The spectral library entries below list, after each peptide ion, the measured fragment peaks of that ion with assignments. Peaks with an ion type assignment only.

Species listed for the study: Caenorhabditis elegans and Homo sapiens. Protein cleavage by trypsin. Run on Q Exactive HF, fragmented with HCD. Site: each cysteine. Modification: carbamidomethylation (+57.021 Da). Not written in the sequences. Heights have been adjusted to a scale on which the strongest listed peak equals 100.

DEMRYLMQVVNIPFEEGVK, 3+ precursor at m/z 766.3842
171.149: 3 VV-CO internal, 199.145: 2 VV internal, 200.140: 11 QV-CO internal,
214.119: 14 VN internal, 217.082: 5 a2, 217.133: 10 PF-CO internal,
228.134: 6 QV internal, 245.077: 6 b2, 245.128: 10 PF internal,
260.107: 11 MQ internal, 277.118: 2 FE internal, 303.202: 11 y3,
313.188: 5 VVN internal, 316.114: 3 EEG internal, 327.202: 3 QVV internal,
359.175: 2 MQV internal, 374.171: 15 PFE internal, 403.208: 16 y7++,
404.687: 5 b6++, 414.236: 5 y4-H2O, 432.249: 13 y4,
470.206: 7 b7++, 503.213: 12 PFEE internal, 532.221: 6 b4,
534.236: 15 b8++, 543.283: 3 y5-H2O, 560.234: 11 PFEEG internal,
561.293: 11 y5, 583.770: 7 b9++, 659.302: 10 PFEEGV internal,
695.278: 6 b5, 708.356: 9 y6, 746.869: 3 b12++,
780.373: 5 a6, 787.399: 4 y7-H2O, 805.410: 100 y7,
808.367: 30 b6, 911.407: 5 a7, 918.494: 8 y8,
939.407: 29 b7, 1015.508: 4 y9-NH3, 1032.538: 22 y9,
1039.468: 8 a8, 1067.465: 51 b8, 1131.606: 10 y10,
1138.540: 16 a9, 1166.535: 28 b9, 1265.608: 6 b10,
1351.659: 3 a11, 1379.641: 14 b11
Assignment confidence: 99%

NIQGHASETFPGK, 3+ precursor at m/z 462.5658
101.072: 11 imm Q, 102.055: 4 imm E, 110.072: 28 imm H,
120.081: 46 imm F, 127.087: 4 PG-CO internal, 129.102: 29 y1-H2O,
130.087: 19 y1-NH3, 147.113: 36 y1, 155.081: 8 PG internal,
167.094: 4 GH-CO internal, 186.087: 4 QG internal, 186.124: 6 y2-H2O,
195.089: 10 GH internal, 200.139: 71 a2, 204.135: 29 y2,
209.104: 5 HA internal, 211.109: 5 b2-NH3, 217.081: 4 SE internal,
228.135: 7 b2, 266.123: 4 GHA internal, 283.177: 9 y3-H2O,
301.187: 100 y3, 323.145: 6 QGH internal, 448.258: 8 y4,
487.236: 11 y9++, 515.750: 5 y10++, 549.305: 7 y5,
570.776: 7 y11-H2O++, 571.270: 13 y11-NH3++, 765.379: 7 y7,
836.419: 9 y8
Assignment confidence: 99%

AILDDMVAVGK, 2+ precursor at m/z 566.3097
84.081: 7 imm K-NH3, 86.097: 84 imm L/I, 104.053: 4 imm M,
129.102: 9 y1-H2O, 130.087: 5 y1-NH3, 143.118: 3 VA-CO internal,
147.113: 9 y1, 157.134: 100 a2, 171.113: 2 VA internal,
185.129: 37 b2, 187.108: 2 y2-NH3, 199.180: 4 IL-CO internal,
201.123: 5 LD-CO internal, 204.135: 18 y2, 227.175: 2 IL internal,
228.134: 2 AVG internal, 229.118: 5 LD internal, 231.115: 1 MV internal,
247.075: 3 DM internal, 302.153: 2 MVA internal, 303.203: 12 y3,
344.145: 10 LDD internal, 346.144: 4 DMV internal, 362.101: 6 DDM internal,
374.240: 17 y4, 417.179: 4 DMVA internal, 461.170: 7 DDMV internal,
473.308: 5 y5, 475.183: 2 LDDM internal, 604.353: 3 y6,
719.377: 6 y7, 834.405: 9 y8, 947.488: 9 y9
Assignment confidence: 99%